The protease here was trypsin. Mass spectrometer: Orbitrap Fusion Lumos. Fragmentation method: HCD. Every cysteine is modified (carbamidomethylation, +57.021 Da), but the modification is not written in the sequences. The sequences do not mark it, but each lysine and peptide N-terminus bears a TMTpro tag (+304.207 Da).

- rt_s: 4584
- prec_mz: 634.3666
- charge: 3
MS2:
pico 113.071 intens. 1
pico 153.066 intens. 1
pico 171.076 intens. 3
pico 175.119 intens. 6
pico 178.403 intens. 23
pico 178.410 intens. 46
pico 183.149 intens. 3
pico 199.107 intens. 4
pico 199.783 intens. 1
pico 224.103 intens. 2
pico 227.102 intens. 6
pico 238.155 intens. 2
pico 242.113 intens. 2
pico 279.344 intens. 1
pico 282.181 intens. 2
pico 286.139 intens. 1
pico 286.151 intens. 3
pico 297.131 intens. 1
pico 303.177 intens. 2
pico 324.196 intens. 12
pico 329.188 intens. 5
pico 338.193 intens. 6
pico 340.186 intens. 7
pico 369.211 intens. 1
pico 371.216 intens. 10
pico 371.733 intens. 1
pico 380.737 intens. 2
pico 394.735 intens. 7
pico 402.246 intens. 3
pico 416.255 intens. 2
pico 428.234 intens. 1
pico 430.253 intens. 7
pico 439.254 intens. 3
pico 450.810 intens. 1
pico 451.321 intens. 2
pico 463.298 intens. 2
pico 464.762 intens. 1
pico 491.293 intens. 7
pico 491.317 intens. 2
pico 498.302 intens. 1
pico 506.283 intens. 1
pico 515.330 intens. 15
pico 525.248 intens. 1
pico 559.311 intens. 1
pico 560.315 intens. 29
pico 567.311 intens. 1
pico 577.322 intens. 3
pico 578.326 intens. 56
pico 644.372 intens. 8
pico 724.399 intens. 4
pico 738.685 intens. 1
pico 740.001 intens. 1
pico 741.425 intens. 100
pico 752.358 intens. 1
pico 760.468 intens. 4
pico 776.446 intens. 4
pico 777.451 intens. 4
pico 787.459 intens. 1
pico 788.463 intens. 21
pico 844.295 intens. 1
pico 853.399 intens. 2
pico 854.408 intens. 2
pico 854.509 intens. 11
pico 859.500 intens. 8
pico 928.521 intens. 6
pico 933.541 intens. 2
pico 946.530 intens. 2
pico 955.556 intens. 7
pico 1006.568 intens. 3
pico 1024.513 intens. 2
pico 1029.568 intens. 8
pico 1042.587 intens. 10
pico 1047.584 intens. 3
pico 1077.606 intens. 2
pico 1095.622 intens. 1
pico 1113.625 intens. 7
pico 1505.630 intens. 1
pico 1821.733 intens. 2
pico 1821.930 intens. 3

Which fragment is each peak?
741.425 (y6), 578.326 (b2), 560.315 (b2-18), 788.463 (b4), 515.330 (y4), 854.509 (y7), 371.216 (y6^2+), 1042.587 (y9), 1029.568 (b7-18), 644.372 (y5), 859.500 (b5), 340.186 (internal-LPE), 955.556 (y8), 1113.625 (y10), 491.293 (b1), 227.102 (internal-PE), 928.521 (b6-18), 175.119 (y1), 724.399 (y6-17), 199.107 (internal-PE-28), 760.468 (a4), 439.254 (internal-PELV), 402.246 (y3), 286.151 (y2-17), 1047.584 (b7), 303.177 (y2), 946.530 (b6), 463.298 (a1), 282.181 (internal-PIA), 1095.622 (y10-18), 498.302 (y4-17), 567.311 (internal-PELVQ), 369.211 (internal-SPIA)

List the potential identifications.
WSPIASTLPELVQR
How sure: almost certain

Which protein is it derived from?
Dynactin subunit 2 (DCTN2, Q13561), residues 319 to 332.

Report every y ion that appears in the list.
y1, y2, y3, y4, y5, y6, y7, y8, y9 and y10.